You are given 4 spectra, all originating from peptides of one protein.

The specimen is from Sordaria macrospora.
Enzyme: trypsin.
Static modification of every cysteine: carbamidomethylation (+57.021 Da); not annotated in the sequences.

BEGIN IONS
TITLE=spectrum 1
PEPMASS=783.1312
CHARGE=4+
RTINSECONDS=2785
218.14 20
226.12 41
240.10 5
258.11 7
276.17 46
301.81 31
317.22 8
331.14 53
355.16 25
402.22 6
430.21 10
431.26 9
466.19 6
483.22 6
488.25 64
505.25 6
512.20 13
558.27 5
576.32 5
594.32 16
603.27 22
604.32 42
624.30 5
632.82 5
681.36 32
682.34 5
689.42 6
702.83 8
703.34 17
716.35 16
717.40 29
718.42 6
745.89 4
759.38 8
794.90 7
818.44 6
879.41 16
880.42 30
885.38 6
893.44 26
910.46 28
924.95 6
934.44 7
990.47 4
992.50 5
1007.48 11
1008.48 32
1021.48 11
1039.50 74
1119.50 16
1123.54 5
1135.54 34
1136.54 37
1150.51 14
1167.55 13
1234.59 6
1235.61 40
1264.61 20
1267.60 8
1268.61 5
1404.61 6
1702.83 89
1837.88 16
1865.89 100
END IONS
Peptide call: GRGSFVITSSMSGHIANYPQEQTSYNVAK
Probability: 0.99
Explained peaks:
m/z 226.12: internal PQ
m/z 240.10: internal QE-H2O
m/z 258.11: internal QE
m/z 317.22: y3+
m/z 355.16: internal PQE
m/z 431.26: y4+
m/z 483.22: internal PQEQ
m/z 488.25: b10-NH3++
m/z 505.25: b5+
m/z 576.32: a6+
m/z 594.32: y5+
m/z 604.32: b6+
m/z 624.30: y11-NH3++
m/z 632.82: y11++
m/z 681.36: y6+
m/z 702.83: b14++
m/z 717.40: b7+
m/z 759.38: b15++
m/z 794.90: b16++
m/z 818.44: b8+
m/z 893.44: y8-NH3+
m/z 910.46: y8+
m/z 924.95: b18-NH3++
m/z 1021.48: y9-H2O+
m/z 1039.50: y9+
m/z 1123.54: b11+
m/z 1167.55: y10+
m/z 1264.61: y11+
m/z 1267.60: b13+
m/z 1268.61: b24++
m/z 1702.83: b17+
m/z 1865.89: b18+

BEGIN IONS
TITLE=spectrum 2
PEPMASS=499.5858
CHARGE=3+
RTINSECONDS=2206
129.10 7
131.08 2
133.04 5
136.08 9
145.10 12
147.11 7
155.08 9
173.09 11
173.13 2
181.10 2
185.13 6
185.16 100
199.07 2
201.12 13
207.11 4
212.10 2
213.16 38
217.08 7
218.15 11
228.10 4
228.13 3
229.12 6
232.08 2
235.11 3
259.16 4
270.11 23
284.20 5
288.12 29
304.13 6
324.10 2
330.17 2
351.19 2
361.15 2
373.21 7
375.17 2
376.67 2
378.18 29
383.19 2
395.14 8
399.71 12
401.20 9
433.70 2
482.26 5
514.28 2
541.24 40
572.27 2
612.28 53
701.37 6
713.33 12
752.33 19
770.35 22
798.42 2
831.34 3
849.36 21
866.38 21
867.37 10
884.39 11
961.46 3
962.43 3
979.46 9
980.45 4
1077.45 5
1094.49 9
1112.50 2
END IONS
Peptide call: VIATDLNGTAYCAK
Probability: 0.99
Explained peaks:
m/z 129.10: y1-H2O+
m/z 133.04: immonium C(cam)
m/z 136.08: immonium Y
m/z 145.10: internal AT-CO
m/z 147.11: y1+
m/z 155.08: internal AT-H2O
m/z 173.09: internal AT
m/z 185.13: internal IA
m/z 185.16: a2+
m/z 199.07: internal TD-H2O
m/z 201.12: y2-NH3+
m/z 207.11: internal AY-CO
m/z 213.16: b2+
m/z 217.08: internal TD
m/z 218.15: y2+
m/z 228.13: internal LN
m/z 229.12: internal DL
m/z 232.08: internal CA
m/z 235.11: internal AY
m/z 270.11: internal ATD-H2O
m/z 284.20: b3+
m/z 288.12: internal ATD
m/z 324.10: internal YC
m/z 330.17: internal TDL
m/z 361.15: y3-NH3+
m/z 376.67: y7-H2O++
m/z 378.18: y3+
m/z 395.14: internal AYC
m/z 401.20: internal IATD
m/z 433.70: y8-H2O++
m/z 482.26: b5-H2O+
m/z 541.24: y4+
m/z 612.28: y5+
m/z 713.33: y6+
m/z 752.33: y7-H2O+
m/z 770.35: y7+
m/z 866.38: y8-H2O+
m/z 867.37: y8-NH3+
m/z 884.39: y8+
m/z 979.46: y9-H2O+
m/z 980.45: y9-NH3+
m/z 1094.49: y10-H2O+
m/z 1112.50: y10+

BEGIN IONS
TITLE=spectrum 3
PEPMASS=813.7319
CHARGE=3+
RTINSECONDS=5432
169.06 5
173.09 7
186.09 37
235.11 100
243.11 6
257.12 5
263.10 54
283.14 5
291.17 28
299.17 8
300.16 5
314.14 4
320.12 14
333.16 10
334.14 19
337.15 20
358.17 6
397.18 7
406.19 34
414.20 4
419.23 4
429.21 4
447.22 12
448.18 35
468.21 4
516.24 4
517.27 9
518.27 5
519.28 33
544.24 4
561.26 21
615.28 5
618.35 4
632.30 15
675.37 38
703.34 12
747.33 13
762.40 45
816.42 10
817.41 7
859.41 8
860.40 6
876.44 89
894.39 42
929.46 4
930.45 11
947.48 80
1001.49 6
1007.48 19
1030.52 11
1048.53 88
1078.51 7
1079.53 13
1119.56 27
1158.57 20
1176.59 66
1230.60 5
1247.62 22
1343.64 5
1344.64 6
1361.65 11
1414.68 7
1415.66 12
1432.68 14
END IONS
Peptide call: DFGQIDAFIANAGATANSGVIDGSK
Probability: 0.99
Explained peaks:
m/z 173.09: internal AT
m/z 186.09: internal GQ
m/z 235.11: a2+
m/z 243.11: internal NAG
m/z 257.12: internal ANA
m/z 263.10: b2+
m/z 291.17: y3+
m/z 299.17: internal GQI
m/z 300.16: internal IDA
m/z 314.14: internal ANAG
m/z 320.12: b3+
m/z 333.16: internal FGQ
m/z 334.14: internal DAF
m/z 358.17: internal ATAN
m/z 406.19: y4+
m/z 414.20: internal GQID
m/z 447.22: internal IDAF
m/z 448.18: b4+
m/z 516.24: y11-NH3++
m/z 519.28: y5+
m/z 544.24: b5-NH3+
m/z 561.26: b5+
m/z 618.35: y6+
m/z 675.37: y7+
m/z 747.33: b7+
m/z 762.40: y8+
m/z 859.41: y9-NH3+
m/z 876.44: y9+
m/z 894.39: b8+
m/z 929.46: y10-H2O+
m/z 930.45: y10-NH3+
m/z 947.48: y10+
m/z 1007.48: b9+
m/z 1030.52: y11-H2O+
m/z 1048.53: y11+
m/z 1078.51: b10+
m/z 1119.56: y12+
m/z 1158.57: y13-H2O+
m/z 1176.59: y13+
m/z 1230.60: y14-NH3+
m/z 1247.62: y14+
m/z 1343.64: y15-H2O+
m/z 1344.64: y15-NH3+
m/z 1361.65: y15+
m/z 1414.68: y16-H2O+
m/z 1415.66: y16-NH3+
m/z 1432.68: y16+

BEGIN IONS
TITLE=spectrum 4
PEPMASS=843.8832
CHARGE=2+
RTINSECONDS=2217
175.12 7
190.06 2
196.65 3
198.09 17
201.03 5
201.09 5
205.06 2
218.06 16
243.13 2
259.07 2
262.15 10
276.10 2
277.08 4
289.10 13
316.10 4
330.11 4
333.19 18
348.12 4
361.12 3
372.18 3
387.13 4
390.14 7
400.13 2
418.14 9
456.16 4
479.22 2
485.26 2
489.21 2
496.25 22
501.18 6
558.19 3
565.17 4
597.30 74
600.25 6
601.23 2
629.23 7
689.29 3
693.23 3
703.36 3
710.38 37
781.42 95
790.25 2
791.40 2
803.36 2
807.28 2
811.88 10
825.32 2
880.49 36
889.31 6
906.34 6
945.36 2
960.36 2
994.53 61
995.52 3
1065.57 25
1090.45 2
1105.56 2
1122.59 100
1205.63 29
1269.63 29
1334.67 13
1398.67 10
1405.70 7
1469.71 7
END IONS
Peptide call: GCAEM(+15.99)GANVAITYASR
Probability: 0.99
Explained peaks:
m/z 175.12: y1+
m/z 190.06: a2+
m/z 201.09: internal AE
m/z 205.06: internal M(+15.99)G
m/z 218.06: b2+
m/z 259.07: internal EM(+15.99)-H2O
m/z 262.15: y2+
m/z 276.10: internal M(+15.99)GA
m/z 277.08: internal EM(+15.99)
m/z 289.10: b3+
m/z 330.11: internal AEM(+15.99)-H2O
m/z 333.19: y3+
m/z 348.12: internal AEM(+15.99)
m/z 361.12: internal CAE
m/z 390.14: a4+
m/z 400.13: b4-H2O+
m/z 418.14: b4+
m/z 479.22: y4-NH3+
m/z 496.25: y4+
m/z 501.18: b5-CH4SO+
m/z 558.19: b6-CH4SO+
m/z 565.17: b5+
m/z 597.30: y5+
m/z 629.23: b7-CH4SO+
m/z 693.23: b7+
m/z 710.38: y6+
m/z 781.42: y7+
m/z 790.25: b8-NH3+
m/z 807.28: b8+
m/z 811.88: parent-CH4SO++
m/z 880.49: y8+
m/z 889.31: b9-NH3+
m/z 906.34: b9+
m/z 960.36: b10-NH3+
m/z 994.53: y9+
m/z 1065.57: y10+
m/z 1105.56: y11-NH3+
m/z 1122.59: y11+
m/z 1205.63: y12-CH4SO+
m/z 1269.63: y12+
m/z 1334.67: y13-CH4SO+
m/z 1398.67: y13+
m/z 1405.70: y14-CH4SO+
m/z 1469.71: y14+

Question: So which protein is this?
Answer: L-xylulose reductase (SMACR_05842, A0A8S8ZL83).

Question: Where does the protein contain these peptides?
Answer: GCAEMGANVAITYASR (44-59), DFGQIDAFIANAGATANSGVIDGSK (101-125), VIATDLNGTAYCAK (131-144), GRGSFVITSSMSGHIANYPQEQTSYNVAK (154-182).

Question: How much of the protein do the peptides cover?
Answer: Of the 270 residues in the protein, the peptides cover 84, or 31%.